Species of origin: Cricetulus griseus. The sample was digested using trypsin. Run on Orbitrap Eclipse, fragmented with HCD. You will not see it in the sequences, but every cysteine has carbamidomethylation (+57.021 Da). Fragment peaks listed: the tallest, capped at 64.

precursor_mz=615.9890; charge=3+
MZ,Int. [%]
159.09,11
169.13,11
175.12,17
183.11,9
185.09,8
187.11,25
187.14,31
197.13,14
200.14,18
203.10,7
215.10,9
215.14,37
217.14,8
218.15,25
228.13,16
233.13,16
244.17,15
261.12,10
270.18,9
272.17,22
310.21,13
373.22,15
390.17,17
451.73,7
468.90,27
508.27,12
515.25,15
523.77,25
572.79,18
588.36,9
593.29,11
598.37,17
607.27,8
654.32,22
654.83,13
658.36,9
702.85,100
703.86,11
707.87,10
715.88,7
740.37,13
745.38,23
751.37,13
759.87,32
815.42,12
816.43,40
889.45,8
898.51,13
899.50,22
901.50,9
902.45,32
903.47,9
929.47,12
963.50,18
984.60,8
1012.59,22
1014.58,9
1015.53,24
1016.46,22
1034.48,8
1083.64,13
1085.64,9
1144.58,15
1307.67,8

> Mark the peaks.
y1 = 175.12, a2 = 187.14, b2-H2O = 197.13, int(IN-CO) = 200.14, b2 = 215.14, int(IN) = 228.13, int(PY-CO) = 233.13, int(PY) = 261.12, b3-H2O = 310.21, y3 = 373.22, int(PYE) = 390.17, y8²⁺ = 451.73, y9²⁺ = 508.27, y10²⁺ = 572.79, y5 = 598.37, y11²⁺ = 654.32, y12²⁺ = 702.85, y13-NH3²⁺ = 751.37, y13²⁺ = 759.87, y7 = 815.42, y14²⁺ = 816.43, y8 = 902.45, y9 = 1015.53, y10 = 1144.58

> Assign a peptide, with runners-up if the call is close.
  LTINPYEISGCPKPTR [0.99]

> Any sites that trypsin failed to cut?
No, none.

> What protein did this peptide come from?
Proteasome activator complex subunit 4 (Psme4, A0A9J7F085), residues 1244 to 1259; the same sequence is also encoded elsewhere (other genes: 1).